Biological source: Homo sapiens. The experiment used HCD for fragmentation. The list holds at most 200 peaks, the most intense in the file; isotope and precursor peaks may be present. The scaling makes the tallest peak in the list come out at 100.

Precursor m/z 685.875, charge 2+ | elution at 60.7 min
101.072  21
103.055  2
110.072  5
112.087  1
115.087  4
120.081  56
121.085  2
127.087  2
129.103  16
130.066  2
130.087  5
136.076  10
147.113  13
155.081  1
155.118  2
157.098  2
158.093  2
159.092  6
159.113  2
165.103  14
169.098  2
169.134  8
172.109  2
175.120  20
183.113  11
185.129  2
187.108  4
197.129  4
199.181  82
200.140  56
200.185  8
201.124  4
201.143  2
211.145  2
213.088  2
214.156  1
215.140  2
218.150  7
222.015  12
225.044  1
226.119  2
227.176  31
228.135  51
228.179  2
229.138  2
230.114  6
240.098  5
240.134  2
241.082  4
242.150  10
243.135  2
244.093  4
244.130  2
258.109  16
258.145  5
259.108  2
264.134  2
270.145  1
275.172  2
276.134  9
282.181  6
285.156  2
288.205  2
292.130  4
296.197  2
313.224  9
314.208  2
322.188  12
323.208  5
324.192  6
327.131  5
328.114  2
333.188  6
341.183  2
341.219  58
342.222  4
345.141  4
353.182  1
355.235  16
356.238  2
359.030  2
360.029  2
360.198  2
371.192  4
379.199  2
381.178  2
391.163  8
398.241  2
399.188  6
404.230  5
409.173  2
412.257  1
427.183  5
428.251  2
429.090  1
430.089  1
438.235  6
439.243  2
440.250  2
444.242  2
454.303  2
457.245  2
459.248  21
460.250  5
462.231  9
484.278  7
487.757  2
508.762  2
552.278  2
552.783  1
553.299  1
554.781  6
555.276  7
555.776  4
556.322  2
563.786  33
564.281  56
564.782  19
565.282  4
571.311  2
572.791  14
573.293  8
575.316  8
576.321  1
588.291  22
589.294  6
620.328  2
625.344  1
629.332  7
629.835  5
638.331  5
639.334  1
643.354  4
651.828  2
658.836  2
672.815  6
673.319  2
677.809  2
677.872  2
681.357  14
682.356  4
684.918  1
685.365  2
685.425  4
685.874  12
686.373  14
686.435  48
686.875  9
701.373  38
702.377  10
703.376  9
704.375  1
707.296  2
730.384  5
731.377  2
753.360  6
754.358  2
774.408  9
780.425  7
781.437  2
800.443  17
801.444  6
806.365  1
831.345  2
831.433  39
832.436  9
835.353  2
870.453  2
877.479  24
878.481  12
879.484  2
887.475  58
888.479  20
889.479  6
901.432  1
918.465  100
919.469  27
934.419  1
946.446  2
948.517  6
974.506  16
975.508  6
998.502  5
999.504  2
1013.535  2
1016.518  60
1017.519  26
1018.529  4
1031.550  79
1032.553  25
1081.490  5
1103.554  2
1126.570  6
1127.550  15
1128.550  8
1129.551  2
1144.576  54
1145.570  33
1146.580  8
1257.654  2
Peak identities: y1 (175.120), y2 (322.188), y3 (459.248), y4 (588.291), y5 (701.373), y6 (800.443), y7 (887.475), y7++ (444.242), y8 (1016.518), y8++ (508.762), y9 (1144.576), y9++ (572.791), y10 (1257.654), y10++ (629.332), b2 (227.176), b3 (355.235), b4 (484.278), b5 (571.311), y1-NH3 (158.093), y7-NH3 (870.453), y8-H2O (998.502), y9-H2O (1126.570), y9-NH3 (1127.550), y9-H2O++ (563.786), y9-NH3++ (564.281), y10-H2O++ (620.328), b5-H2O (553.299), b9-H2O (1031.550), a2 (199.181), prec++ (685.874), internal SV-CO (159.113), internal SV-H2O (169.098), internal SV (187.108), internal IQ-CO (214.156), internal LE-CO (215.140), internal QE-CO (230.114), internal QE-H2O (240.098), internal IQ (242.150), internal LE (243.135), internal QE (258.109), internal QES-H2O (327.131), internal QES (345.141), internal IQE-H2O (353.182), internal IQE (371.192), Imm-Q (101.072), Imm-H (110.072), Imm-R-NH3 (112.087), Imm-F (120.081), Imm-F isotope (121.085), a2 isotope (200.185), b2 isotope (228.179), b3 isotope (356.238), y3 isotope (460.250), y9-NH3++ isotope (564.782), y9-NH3++ 2nd isotope (565.282), y9++ isotope (573.293), y4 isotope (589.294), y10++ isotope (629.835), prec++ isotope (686.373), prec++ 2nd isotope (686.875), y5 isotope (702.377), y5 2nd isotope (703.376), y5 3rd isotope (704.375), y6 isotope (801.444), y7 isotope (888.479), y7 2nd isotope (889.479), y8-H2O isotope (999.504), y8 isotope (1017.519), y8 2nd isotope (1018.529), b9-H2O isotope (1032.553), y9-NH3 isotope (1128.550), y9-NH3 2nd isotope (1129.551), y9 isotope (1145.570), y9 2nd isotope (1146.580)
Possible identities:
1. LIQESVLEHFR (0.99)
Modified residues: none
Chemical formula: C62H99N17O18
Intensity explained: 55%
From protein: Methylmalonic aciduria type A protein, mitochondrial (MMAA, Q8IVH4)
Residues: 370-380
Neutral mass: 1369.735 Da
Order taken from the database: none